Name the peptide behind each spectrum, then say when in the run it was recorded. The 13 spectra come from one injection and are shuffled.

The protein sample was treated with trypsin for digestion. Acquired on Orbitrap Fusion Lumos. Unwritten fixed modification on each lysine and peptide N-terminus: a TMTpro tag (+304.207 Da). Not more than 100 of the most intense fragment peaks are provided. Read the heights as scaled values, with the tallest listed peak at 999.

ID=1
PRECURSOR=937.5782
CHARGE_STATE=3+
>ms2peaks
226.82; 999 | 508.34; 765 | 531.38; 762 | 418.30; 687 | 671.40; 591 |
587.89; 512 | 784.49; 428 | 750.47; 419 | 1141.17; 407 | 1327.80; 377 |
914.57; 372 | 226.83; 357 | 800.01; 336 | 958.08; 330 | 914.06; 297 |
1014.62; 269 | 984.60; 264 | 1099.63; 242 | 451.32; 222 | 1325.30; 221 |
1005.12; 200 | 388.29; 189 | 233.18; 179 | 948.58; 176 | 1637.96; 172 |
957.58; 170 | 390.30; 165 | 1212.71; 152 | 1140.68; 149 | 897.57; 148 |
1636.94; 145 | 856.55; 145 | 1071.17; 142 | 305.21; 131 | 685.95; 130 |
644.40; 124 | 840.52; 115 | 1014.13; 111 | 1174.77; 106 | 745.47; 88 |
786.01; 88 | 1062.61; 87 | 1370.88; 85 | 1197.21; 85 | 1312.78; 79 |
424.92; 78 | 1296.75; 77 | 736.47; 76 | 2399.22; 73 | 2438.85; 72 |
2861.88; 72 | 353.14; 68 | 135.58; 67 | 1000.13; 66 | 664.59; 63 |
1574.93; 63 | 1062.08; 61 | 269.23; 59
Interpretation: LLPNKPVEVIDSLLYGK
Assignment confidence: confident, 99%
Fragment assignments: 451.32 [y1+], 508.34 [y2+], 671.40 [y3+], 784.49 [y4+], 897.57 [y5+], 984.60 [y6+], 1099.63 [y7+], 1212.71 [y8+], 1636.94 [y12+], 1140.68 [y15++], 1197.21 [y16++], 418.30 [b1+], 531.38 [b2+], 1174.77 [b5+], 587.89 [b5++], 685.95 [b7++], 750.47 [b8++], 800.01 [b9++], 856.55 [b10++], 914.06 [b11++], 957.58 [b12++], 1014.13 [b13++], 948.58 [b12-H2O++], 1005.12 [b13-H2O++], 390.30 [a1+], 644.40 [internal-PNK], 840.52 [internal-PNKPV], 305.21 [intact tag], 914.57 [b11++ isotope], 958.08 [b12++ isotope], 1637.96 [y12+ isotope]
Eluted at 94.2 min

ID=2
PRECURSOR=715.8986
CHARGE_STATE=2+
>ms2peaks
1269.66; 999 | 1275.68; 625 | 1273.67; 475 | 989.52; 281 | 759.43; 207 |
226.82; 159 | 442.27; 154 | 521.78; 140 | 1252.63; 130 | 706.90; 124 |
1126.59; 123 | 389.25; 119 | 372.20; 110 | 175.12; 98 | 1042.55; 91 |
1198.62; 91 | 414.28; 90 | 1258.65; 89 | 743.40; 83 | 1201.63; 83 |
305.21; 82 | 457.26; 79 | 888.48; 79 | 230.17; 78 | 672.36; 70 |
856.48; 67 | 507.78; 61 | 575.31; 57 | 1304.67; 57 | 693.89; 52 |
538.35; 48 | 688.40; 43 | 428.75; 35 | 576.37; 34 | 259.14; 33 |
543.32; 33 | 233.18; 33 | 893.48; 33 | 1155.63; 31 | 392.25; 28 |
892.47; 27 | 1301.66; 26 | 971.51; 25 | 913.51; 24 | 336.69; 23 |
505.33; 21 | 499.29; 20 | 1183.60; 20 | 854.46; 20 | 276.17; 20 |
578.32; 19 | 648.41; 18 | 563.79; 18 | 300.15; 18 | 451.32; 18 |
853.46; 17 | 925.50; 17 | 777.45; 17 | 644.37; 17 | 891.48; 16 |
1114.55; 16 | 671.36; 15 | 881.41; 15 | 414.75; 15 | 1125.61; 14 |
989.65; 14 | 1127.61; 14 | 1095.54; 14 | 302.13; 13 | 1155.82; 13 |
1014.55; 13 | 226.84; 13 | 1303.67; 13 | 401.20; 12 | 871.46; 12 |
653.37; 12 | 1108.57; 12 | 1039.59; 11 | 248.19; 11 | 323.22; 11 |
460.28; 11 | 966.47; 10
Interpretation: HTEALGELTR
Assignment confidence: confident, 99%
Fragment assignments: 175.12 [y1+], 276.17 [y2+], 389.25 [y3+], 575.31 [y5+], 688.40 [y6+], 759.43 [y7+], 888.48 [y8+], 989.52 [y9+], 442.27 [b1+], 543.32 [b2+], 672.36 [b3+], 743.40 [b4+], 856.48 [b5+], 428.75 [b5++], 913.51 [b6+], 457.26 [b6++], 1042.55 [b7+], 521.78 [b7++], 1155.63 [b8+], 578.32 [b8++], 259.14 [y2-NH3+], 871.46 [y8-NH3+], 971.51 [y9-H2O+], 414.28 [a1+], 644.37 [a3+], 1014.55 [a7+], 706.90 [p-H2O++], 300.15 [internal-LGE], 302.13 [internal-TEA], 401.20 [internal-GELT], 305.21 [intact tag]
Eluted at 44.6 min

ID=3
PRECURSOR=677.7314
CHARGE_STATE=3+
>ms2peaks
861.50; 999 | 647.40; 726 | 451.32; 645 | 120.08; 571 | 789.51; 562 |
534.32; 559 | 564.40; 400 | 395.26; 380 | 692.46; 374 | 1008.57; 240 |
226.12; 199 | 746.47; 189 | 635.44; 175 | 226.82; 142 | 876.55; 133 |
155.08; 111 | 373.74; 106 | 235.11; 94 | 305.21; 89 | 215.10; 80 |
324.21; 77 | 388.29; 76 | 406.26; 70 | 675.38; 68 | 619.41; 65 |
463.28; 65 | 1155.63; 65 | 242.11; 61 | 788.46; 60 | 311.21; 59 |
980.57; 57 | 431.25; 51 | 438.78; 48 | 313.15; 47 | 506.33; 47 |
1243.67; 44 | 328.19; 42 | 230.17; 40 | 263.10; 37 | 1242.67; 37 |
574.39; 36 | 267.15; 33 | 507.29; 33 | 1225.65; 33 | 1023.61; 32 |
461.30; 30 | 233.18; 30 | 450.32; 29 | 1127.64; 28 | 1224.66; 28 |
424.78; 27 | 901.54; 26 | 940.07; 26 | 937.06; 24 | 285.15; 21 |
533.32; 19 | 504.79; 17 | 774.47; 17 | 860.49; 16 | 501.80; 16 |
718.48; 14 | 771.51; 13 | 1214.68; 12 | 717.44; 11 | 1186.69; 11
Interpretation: TGAIVDFFSPGALK
Assignment confidence: confident, 99%
Fragment assignments: 451.32 [y1+], 564.40 [y2+], 635.44 [y3+], 692.46 [y4+], 789.51 [y5+], 395.26 [y5++], 876.55 [y6+], 438.78 [y6++], 1023.61 [y7+], 406.26 [b1+], 463.28 [b2+], 534.32 [b3+], 647.40 [b4+], 746.47 [b5+], 861.50 [b6+], 1008.57 [b7+], 1155.63 [b8+], 1242.67 [b9+], 1224.66 [b9-H2O+], 506.33 [a3+], 619.41 [a4+], 718.48 [a5+], 980.57 [a7+], 1127.64 [a8+], 1214.68 [a9+], 155.08 [internal-PG], 215.10 [internal-VD], 226.12 [internal-PGA], 235.11 [internal-FS], 242.11 [internal-SPG], 263.10 [internal-DF], 313.15 [internal-SPGA], 328.19 [internal-IVD], 120.08 [immonium F], 305.21 [intact tag], 1225.65 [b9-H2O+ isotope], 1243.67 [b9+ isotope]
Eluted at 89.0 min

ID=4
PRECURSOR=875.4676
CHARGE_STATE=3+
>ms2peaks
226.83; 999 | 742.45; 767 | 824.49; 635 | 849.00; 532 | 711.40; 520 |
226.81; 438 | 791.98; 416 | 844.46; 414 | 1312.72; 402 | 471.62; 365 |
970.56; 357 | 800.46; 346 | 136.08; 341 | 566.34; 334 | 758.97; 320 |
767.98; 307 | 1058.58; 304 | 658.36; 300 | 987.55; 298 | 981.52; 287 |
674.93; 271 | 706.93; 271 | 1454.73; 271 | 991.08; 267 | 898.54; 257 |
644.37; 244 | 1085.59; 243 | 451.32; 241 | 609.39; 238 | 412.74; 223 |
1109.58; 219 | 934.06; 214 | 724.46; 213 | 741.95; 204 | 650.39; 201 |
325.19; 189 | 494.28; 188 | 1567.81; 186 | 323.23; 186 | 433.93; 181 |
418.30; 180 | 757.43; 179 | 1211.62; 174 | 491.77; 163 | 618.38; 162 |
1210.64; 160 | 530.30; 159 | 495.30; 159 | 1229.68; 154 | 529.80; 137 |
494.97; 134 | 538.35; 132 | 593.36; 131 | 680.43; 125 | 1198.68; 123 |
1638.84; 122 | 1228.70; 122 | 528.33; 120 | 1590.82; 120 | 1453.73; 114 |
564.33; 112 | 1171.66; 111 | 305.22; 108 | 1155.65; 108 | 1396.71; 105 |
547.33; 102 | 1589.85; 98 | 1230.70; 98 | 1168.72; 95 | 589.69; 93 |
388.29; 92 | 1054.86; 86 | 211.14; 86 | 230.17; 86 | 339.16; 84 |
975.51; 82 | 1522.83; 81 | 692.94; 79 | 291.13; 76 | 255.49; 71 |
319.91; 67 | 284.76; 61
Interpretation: TASFLYALGWTQHSVGAQNIR
Assignment confidence: confident, 99%
Fragment assignments: 530.30 [y4+], 658.36 [y6+], 757.43 [y7+], 844.46 [y8+], 981.52 [y9+], 1109.58 [y10+], 1210.64 [y11+], 1396.71 [y12+], 1453.73 [y13+], 564.33 [b3+], 711.40 [b4+], 824.49 [b5+], 987.55 [b6+], 1058.58 [b7+], 1171.66 [b8+], 1228.70 [b9+], 975.51 [b15-NH3++], 136.08 [immonium Y], 305.22 [intact tag]
Eluted at 85.8 min

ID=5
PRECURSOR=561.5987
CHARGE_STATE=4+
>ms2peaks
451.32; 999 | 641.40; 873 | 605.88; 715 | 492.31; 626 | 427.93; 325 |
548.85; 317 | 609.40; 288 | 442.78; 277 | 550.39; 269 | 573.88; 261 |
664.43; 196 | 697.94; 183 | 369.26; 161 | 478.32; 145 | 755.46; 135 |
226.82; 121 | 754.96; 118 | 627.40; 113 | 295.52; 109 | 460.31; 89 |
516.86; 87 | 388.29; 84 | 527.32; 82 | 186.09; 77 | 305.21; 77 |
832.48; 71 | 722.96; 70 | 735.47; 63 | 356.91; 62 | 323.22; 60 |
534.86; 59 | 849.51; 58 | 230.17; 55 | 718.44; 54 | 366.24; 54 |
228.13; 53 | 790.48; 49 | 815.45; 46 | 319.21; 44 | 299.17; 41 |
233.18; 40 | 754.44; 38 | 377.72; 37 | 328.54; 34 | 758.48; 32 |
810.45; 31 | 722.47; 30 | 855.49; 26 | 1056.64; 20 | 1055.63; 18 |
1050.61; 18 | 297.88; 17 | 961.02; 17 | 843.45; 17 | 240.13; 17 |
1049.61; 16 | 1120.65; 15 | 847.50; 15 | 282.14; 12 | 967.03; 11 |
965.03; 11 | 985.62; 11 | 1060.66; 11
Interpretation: KM[+15.9949]VINALNANVK
Assignment confidence: confident, 99%
Fragment assignments: 451.32 [y1+], 550.39 [y2+], 664.43 [y3+], 735.47 [y4+], 849.51 [y5+], 369.26 [b1++], 442.78 [b2++], 492.31 [b3++], 548.85 [b4++], 605.88 [b5++], 641.40 [b6++], 697.94 [b7++], 754.96 [b8++], 790.48 [b9++], 847.50 [b10++], 718.44 [y4-NH3+], 832.48 [y5-NH3+], 186.09 [internal-NA], 228.13 [internal-IN], 299.17 [internal-INA], 305.21 [intact tag], 755.46 [b8++ isotope]
Eluted at 63.5 min

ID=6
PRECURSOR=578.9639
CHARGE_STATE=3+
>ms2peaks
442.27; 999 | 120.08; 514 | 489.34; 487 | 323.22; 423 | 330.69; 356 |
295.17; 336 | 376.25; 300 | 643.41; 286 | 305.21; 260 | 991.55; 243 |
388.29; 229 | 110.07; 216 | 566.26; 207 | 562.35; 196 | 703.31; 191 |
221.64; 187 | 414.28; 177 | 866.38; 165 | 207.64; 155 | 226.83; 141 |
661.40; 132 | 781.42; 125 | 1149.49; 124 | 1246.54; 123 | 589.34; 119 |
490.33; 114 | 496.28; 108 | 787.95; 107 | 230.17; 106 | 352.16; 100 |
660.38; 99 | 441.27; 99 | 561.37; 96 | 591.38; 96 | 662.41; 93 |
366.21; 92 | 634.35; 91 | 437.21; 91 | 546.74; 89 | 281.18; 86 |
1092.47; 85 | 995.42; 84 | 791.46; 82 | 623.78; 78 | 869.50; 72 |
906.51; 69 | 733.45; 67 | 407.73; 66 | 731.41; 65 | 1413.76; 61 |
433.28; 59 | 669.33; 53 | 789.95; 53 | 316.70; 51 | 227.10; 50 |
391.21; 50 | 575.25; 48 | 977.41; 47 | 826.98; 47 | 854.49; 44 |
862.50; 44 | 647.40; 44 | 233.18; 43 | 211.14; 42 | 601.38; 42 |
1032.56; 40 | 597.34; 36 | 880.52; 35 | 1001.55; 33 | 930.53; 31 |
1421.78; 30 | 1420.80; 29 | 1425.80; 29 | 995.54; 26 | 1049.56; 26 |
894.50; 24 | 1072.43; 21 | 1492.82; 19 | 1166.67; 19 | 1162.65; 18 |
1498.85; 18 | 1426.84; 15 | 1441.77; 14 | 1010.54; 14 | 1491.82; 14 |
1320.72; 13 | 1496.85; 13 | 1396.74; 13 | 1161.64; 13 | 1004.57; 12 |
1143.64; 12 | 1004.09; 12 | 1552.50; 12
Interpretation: ALPGPEYHEFDR
Assignment confidence: confident, 99%
Fragment assignments: 437.21 [y3+], 566.26 [y4+], 703.31 [y5+], 352.16 [y5++], 866.38 [y6+], 995.42 [y7+], 1092.47 [y8+], 546.74 [y8++], 1149.49 [y9+], 575.25 [y9++], 1246.54 [y10+], 623.78 [y10++], 376.25 [b1+], 489.34 [b2+], 643.41 [b4+], 869.50 [b6+], 1032.56 [b7+], 977.41 [y7-H2O+], 1004.57 [a7+], 110.07 [immonium H], 120.08 [immonium F], 305.21 [intact tag]
Eluted at 55.4 min

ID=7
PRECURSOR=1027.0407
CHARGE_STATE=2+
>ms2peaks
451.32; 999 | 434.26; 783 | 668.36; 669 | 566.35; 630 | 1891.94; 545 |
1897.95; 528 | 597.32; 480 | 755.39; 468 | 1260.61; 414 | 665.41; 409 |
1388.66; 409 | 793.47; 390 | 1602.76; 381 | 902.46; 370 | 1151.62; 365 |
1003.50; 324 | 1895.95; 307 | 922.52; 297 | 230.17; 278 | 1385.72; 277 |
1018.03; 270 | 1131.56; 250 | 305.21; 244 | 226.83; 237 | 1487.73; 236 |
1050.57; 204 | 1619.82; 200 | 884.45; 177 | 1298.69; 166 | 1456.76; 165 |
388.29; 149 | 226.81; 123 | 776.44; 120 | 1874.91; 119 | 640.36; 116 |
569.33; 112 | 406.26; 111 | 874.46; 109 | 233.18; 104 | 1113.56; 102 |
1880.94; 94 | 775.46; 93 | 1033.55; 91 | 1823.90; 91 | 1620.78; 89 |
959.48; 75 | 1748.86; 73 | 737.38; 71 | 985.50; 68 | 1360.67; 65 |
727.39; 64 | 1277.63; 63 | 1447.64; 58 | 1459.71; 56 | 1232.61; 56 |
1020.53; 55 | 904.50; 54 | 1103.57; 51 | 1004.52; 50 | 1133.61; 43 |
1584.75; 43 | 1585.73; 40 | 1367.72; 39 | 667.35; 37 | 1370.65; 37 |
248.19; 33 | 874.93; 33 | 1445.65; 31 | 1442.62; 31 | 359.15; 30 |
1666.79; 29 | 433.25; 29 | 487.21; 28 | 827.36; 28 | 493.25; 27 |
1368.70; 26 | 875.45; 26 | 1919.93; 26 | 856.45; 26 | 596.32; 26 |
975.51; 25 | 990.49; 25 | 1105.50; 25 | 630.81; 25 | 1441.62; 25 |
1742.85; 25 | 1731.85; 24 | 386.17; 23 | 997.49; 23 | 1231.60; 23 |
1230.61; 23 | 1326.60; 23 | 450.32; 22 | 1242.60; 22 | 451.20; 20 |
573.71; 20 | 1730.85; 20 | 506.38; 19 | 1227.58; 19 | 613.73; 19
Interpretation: EYASFTQEQVDK
Assignment confidence: confident, 99%
Fragment assignments: 451.32 [y1+], 566.35 [y2+], 665.41 [y3+], 793.47 [y4+], 922.52 [y5+], 1050.57 [y6+], 1151.62 [y7+], 1298.69 [y8+], 1385.72 [y9+], 1456.76 [y10+], 1619.82 [y11+], 434.26 [b1+], 597.32 [b2+], 668.36 [b3+], 755.39 [b4+], 902.46 [b5+], 1003.50 [b6+], 1131.56 [b7+], 1260.61 [b8+], 1388.66 [b9+], 1487.73 [b10+], 1602.76 [b11+], 775.46 [y4-H2O+], 776.44 [y4-NH3+], 904.50 [y5-H2O+], 1033.55 [y6-NH3+], 1133.61 [y7-H2O+], 1367.72 [y9-H2O+], 1368.70 [y9-NH3+], 737.38 [b4-H2O+], 884.45 [b5-H2O+], 985.50 [b6-H2O+], 1113.56 [b7-H2O+], 1242.60 [b8-H2O+], 1370.65 [b9-H2O+], 1584.75 [b11-H2O+], 1585.73 [b11-NH3+], 406.26 [a1+], 569.33 [a2+], 640.36 [a3+], 727.39 [a4+], 874.46 [a5+], 975.51 [a6+], 1103.57 [a7+], 1232.61 [a8+], 1360.67 [a9+], 1018.03 [p-H2O++], 359.15 [internal-TQE], 386.17 [internal-QEQ], 487.21 [internal-TQEQ], 305.21 [intact tag]
Eluted at 59.5 min

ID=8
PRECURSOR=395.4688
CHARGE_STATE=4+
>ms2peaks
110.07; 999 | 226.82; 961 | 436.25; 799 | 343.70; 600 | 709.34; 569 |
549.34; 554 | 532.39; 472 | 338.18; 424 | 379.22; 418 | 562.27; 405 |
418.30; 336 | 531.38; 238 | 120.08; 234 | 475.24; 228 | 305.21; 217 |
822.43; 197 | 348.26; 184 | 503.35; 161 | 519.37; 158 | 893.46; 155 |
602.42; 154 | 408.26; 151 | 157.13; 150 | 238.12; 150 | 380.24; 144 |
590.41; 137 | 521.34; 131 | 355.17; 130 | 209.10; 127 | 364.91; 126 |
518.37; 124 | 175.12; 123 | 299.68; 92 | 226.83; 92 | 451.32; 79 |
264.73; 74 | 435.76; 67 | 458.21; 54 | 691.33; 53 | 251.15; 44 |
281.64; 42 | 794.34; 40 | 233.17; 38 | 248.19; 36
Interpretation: MLHALFSHYR
Assignment confidence: confident, 99%
Fragment assignments: 175.12 [y1+], 338.18 [y2+], 475.24 [y3+], 238.12 [y3++], 562.27 [y4+], 281.64 [y4++], 709.34 [y5+], 355.17 [y5++], 822.43 [y6+], 893.46 [y7+], 436.25 [b1+], 549.34 [b2+], 343.70 [b3++], 379.22 [b4++], 435.76 [b5++], 458.21 [y3-NH3+], 691.33 [y5-H2O+], 408.26 [a1+], 521.34 [a2+], 209.10 [internal-HA], 251.15 [internal-LH], 110.07 [immonium H], 120.08 [immonium F], 305.21 [intact tag]
Eluted at 68.9 min

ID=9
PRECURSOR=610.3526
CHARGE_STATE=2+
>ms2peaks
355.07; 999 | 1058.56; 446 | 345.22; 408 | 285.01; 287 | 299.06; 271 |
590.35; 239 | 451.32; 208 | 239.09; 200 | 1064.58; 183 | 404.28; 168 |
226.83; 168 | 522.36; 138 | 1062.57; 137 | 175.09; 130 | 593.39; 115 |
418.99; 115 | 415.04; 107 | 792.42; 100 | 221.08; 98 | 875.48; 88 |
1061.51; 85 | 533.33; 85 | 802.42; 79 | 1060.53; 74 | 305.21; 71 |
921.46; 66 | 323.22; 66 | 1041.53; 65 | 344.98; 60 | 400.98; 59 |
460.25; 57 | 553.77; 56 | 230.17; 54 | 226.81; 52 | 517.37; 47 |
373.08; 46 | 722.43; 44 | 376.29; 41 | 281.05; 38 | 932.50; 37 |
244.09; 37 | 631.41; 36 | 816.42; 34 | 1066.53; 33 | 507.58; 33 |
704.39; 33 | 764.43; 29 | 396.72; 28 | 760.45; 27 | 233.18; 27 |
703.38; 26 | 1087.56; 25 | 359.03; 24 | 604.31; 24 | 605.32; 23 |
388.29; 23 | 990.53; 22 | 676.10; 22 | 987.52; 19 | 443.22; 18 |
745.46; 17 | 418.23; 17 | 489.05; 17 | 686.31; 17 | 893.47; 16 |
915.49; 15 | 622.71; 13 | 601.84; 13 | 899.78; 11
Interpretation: VLNEDGLR
Assignment confidence: confident, 99%
Fragment assignments: 345.22 [y3+], 460.25 [y4+], 816.42 [y7+], 404.28 [b1+], 517.37 [b2+], 631.41 [b3+], 760.45 [b4+], 875.48 [b5+], 932.50 [b6+], 443.22 [y4-NH3+], 686.31 [y6-NH3+], 376.29 [a1+], 601.84 [p-NH3++], 305.21 [intact tag]
Eluted at 53.8 min

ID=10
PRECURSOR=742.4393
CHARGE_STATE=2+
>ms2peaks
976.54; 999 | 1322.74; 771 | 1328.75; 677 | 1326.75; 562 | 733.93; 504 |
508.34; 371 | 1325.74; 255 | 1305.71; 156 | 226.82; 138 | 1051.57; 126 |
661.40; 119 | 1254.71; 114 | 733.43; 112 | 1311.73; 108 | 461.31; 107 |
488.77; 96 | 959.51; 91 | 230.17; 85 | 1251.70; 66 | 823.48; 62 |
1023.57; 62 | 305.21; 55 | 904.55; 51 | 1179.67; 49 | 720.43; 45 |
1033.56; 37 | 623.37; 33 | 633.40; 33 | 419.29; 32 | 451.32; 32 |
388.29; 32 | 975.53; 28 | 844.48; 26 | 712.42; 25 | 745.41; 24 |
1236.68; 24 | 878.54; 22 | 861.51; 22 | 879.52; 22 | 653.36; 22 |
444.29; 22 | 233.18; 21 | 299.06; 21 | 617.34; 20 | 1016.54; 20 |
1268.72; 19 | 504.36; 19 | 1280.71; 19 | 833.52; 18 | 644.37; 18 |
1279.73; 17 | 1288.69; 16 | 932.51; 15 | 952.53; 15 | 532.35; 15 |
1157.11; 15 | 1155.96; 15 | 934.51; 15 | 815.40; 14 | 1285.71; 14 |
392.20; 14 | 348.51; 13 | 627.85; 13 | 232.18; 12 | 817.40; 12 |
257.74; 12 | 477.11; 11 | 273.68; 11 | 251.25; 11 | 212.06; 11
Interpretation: RAETVDGK
Assignment confidence: confident, 99%
Fragment assignments: 451.32 [y1+], 508.34 [y2+], 623.37 [y3+], 823.48 [y5+], 952.53 [y6+], 1023.57 [y7+], 461.31 [b1+], 532.35 [b2+], 661.40 [b3+], 861.51 [b5+], 976.54 [b6+], 488.77 [b6++], 1033.56 [b7+], 934.51 [y6-H2O+], 644.37 [b3-NH3+], 844.48 [b5-NH3+], 959.51 [b6-NH3+], 1016.54 [b7-NH3+], 504.36 [a2+], 633.40 [a3+], 833.52 [a5+], 733.43 [p-H2O++], 733.93 [p-NH3++], 305.21 [intact tag]
Eluted at 34.0 min

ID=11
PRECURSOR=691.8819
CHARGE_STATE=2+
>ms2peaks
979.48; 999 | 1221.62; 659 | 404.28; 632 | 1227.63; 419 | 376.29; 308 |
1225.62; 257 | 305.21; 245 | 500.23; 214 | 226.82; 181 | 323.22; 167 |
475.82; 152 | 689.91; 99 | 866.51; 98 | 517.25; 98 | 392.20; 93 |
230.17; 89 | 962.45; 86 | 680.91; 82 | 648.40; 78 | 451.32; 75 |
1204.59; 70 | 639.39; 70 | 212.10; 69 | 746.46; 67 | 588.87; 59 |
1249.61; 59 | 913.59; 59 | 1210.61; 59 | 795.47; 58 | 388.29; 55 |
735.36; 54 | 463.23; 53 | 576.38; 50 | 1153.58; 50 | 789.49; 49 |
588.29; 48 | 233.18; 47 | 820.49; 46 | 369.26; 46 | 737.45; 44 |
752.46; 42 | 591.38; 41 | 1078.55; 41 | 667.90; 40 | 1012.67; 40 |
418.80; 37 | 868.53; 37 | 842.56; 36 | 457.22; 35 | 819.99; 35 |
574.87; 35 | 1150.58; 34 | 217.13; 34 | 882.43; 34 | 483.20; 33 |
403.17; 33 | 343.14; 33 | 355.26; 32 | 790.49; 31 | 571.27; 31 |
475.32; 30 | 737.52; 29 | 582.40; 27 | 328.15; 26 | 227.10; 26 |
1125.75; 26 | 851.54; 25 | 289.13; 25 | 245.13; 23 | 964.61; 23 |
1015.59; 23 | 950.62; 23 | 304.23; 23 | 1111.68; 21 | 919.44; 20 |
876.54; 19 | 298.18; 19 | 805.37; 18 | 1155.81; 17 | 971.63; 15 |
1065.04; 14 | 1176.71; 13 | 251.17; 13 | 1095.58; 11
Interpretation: VPFFAPNMR
Assignment confidence: confident, 99%
Fragment assignments: 517.25 [y4+], 588.29 [y5+], 735.36 [y6+], 882.43 [y7+], 979.48 [y8+], 404.28 [b1+], 648.40 [b3+], 795.47 [b4+], 866.51 [b5+], 289.13 [y2-NH3+], 403.17 [y3-NH3+], 500.23 [y4-NH3+], 571.27 [y5-NH3+], 962.45 [y8-NH3+], 376.29 [a1+], 343.14 [internal-PNM], 392.20 [internal-PFF], 463.23 [internal-PFFA], 305.21 [intact tag]
Eluted at 80.0 min

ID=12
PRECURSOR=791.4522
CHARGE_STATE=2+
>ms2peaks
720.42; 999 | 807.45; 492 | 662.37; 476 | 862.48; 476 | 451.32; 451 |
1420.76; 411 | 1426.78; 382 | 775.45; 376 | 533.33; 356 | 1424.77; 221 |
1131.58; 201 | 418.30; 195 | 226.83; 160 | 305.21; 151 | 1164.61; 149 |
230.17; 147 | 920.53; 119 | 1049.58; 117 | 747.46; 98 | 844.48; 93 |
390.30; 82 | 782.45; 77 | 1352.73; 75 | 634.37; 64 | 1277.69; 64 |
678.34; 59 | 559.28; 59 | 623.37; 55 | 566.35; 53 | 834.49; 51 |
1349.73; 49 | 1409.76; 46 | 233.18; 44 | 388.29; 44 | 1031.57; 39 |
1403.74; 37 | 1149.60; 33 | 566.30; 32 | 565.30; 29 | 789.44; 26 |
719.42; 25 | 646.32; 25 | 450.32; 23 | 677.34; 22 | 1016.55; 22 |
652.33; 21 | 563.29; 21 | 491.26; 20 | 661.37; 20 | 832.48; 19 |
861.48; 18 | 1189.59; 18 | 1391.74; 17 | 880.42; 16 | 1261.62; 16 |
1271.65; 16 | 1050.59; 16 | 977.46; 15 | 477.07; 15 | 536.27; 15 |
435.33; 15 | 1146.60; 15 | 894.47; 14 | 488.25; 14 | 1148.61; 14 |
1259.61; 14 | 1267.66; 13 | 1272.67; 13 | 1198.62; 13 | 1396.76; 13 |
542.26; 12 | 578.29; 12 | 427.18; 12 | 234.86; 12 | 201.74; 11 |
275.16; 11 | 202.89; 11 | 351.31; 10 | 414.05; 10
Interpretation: LDEISPGDK
Assignment confidence: confident, 99%
Fragment assignments: 451.32 [y1+], 566.35 [y2+], 623.37 [y3+], 720.42 [y4+], 807.45 [y5+], 920.53 [y6+], 1049.58 [y7+], 1164.61 [y8+], 418.30 [b1+], 533.33 [b2+], 662.37 [b3+], 775.45 [b4+], 862.48 [b5+], 1016.55 [b7+], 1131.58 [b8+], 789.44 [y5-H2O+], 1031.57 [y7-H2O+], 1146.60 [y8-H2O+], 844.48 [b5-H2O+], 390.30 [a1+], 634.37 [a3+], 747.46 [a4+], 834.49 [a5+], 782.45 [p-H2O++], 305.21 [intact tag]
Eluted at 59.4 min

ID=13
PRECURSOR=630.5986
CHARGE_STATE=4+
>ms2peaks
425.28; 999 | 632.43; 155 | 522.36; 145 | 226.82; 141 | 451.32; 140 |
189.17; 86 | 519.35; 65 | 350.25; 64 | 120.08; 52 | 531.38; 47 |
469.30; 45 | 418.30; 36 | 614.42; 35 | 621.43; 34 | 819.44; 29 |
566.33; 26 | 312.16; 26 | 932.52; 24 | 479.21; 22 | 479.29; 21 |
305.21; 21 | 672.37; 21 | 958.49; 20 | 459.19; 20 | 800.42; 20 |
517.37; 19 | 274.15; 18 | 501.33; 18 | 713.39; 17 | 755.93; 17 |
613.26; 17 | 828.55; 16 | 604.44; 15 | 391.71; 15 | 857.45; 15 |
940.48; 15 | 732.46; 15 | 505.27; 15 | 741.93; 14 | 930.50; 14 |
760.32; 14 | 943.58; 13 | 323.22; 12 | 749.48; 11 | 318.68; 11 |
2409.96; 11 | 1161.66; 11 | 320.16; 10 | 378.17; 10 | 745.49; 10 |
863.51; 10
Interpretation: LTIPVDM[+15.9949]ATEFMTQVAK
Assignment confidence: probable, 85%
Could also be: LTIPVDMATEFM[+15.9949]TQVAK [unlikely, 15%]
The peaks do not settle the modification site.
Fragment assignments (best match): 451.32 [y1+], 522.36 [y2+], 621.43 [y3+], 749.48 [y4+], 418.30 [b1+], 519.35 [b2+], 632.43 [b3+], 828.55 [b5+], 943.58 [b6+], 732.46 [y4-NH3+], 501.33 [b2-H2O+], 614.42 [b3-H2O+], 604.44 [a3+], 312.16 [internal-PVD], 378.17 [internal-TEF], 459.19 [internal-PVDM[+15.9949]], 120.08 [immonium F], 305.21 [intact tag]
Eluted at 89.3 min